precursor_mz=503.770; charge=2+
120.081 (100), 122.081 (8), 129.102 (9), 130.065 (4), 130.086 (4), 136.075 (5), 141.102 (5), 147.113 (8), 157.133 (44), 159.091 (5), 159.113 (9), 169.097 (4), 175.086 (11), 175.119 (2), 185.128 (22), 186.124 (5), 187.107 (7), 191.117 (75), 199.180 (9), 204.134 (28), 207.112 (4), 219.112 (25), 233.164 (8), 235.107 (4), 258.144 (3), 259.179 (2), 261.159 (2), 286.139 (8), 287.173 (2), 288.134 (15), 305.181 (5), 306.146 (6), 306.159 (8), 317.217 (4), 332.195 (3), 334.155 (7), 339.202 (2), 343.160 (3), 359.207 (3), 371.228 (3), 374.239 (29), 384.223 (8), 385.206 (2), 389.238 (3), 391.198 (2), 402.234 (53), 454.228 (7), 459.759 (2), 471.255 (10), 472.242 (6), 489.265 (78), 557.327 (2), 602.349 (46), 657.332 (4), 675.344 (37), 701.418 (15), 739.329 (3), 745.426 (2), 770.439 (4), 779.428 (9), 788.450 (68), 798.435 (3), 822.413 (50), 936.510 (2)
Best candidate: ALFWSPTGK - 99%
Explained intensity: 57% | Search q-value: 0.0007 | Order taken from the database: A1-L2
Assignments:
- y1, 147.113
- y2, 204.134
- y3, 305.181
- y4, 402.234
- y5, 489.265
- y6, 675.344
- y7, 822.413
- b2, 185.128
- b3, 332.195
- y1-H2O, 129.102
- y1-NH3, 130.086
- y2-H2O, 186.124
- y2-NH3, 187.107
- y3-H2O, 287.173
- y4-H2O, 384.223
- y4-NH3, 385.206
- y5-H2O, 471.255
- y5-NH3, 472.242
- y6-H2O, 657.332
- a2, 157.133
- int(LF-CO), 233.164
- int(LF), 261.159
- int(SPT), 286.139
- int(FW-CO), 306.159
- int(FW), 334.155
- int(SPTG), 343.160
- immonium F, 120.081
- immonium W, 159.091

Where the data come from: The origin of the sample is Arabidopsis thaliana. Soluble leaf proteins immunoprecipitated with anti-YFP µMACS beads; TCA precipitation, microwave trypsin digestion, optional Phoenix cleanup; nanoAcquity C18 90-min gradient, Q Exactive DDA top12 HCD; MaxQuant. Digested with trypsin. Instrument: Q Exactive. Peaks come from MaxQuant's processed lists, in which most multiply charged fragments are given as 1+.